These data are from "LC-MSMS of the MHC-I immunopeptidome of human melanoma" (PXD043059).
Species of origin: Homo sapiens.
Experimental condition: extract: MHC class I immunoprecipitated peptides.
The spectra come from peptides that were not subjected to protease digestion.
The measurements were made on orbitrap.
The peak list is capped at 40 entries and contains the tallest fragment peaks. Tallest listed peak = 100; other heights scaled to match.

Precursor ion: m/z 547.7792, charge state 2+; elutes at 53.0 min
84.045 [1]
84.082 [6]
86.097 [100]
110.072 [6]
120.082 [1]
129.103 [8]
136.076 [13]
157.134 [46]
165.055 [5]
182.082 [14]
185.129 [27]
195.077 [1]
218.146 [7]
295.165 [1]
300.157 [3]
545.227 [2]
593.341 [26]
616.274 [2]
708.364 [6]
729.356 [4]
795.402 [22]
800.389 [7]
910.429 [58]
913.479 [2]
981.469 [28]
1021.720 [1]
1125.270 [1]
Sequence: LADSDARALY
Confidence: almost certain, 99%
Modified residues: none; Calculated monoisotopic mass: 1093.5404 Da; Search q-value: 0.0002; Protein's organism: Homo sapiens
Ion assignments: imm(L/I) at 86.097, imm(Y) at 136.076, a2 at 157.134, y1 at 182.082, b2 at 185.129, y2 at 295.165, b3 at 300.157, y5 at 593.341, y6 at 708.364, b7 at 729.356, y7 at 795.402, b8 at 800.389, y8 at 910.429, b9 at 913.479, y9 at 981.469